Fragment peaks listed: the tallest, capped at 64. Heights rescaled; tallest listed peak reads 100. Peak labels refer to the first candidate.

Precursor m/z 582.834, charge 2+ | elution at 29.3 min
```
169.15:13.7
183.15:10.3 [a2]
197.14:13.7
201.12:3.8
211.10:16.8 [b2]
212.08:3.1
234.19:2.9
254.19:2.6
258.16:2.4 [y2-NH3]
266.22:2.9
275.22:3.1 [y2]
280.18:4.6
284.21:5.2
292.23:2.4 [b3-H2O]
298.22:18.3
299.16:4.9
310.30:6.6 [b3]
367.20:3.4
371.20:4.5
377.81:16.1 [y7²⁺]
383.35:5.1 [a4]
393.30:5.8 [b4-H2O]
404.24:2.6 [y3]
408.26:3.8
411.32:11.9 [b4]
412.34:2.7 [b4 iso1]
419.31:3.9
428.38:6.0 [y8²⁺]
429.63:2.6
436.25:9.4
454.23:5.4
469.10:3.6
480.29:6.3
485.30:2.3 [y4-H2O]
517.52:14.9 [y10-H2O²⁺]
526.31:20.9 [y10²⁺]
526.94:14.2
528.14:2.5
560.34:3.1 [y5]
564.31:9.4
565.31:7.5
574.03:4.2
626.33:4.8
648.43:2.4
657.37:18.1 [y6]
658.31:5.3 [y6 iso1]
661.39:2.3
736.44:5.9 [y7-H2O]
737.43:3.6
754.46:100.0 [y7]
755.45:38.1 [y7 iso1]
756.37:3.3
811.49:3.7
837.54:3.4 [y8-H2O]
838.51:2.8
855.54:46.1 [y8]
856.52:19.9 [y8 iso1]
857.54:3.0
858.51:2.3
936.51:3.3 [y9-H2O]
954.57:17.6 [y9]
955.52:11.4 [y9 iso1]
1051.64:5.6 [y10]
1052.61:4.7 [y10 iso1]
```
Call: LPVTPPGVEQK
Match confidence: 99%
Other possibilities: none
Mods: none | Chemical formula: C53H89N13O16 | Calculated monoisotopic mass: 1163.6550 Da | Share of listed intensity explained: 69% | Cleavages seen: 8 of 10 | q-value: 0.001 | Measured neutral mass: 1163.653 Da | Residues whose order the peaks leave open: G7-V8, Q10-K11

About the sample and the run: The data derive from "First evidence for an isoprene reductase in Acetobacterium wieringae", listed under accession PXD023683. Sample details: organism: enrichment culture (Acetobacterium wieringae and Comamonas sp.); material: cells; medium: H2/bicarbonate minimal medium; treatment: no isoprene; time: 10 days. The digestion used trypsin. Run on Orbitrap Fusion Lumos, fragmented with HCD. Fragment m/z values are accurate only to about 0.5.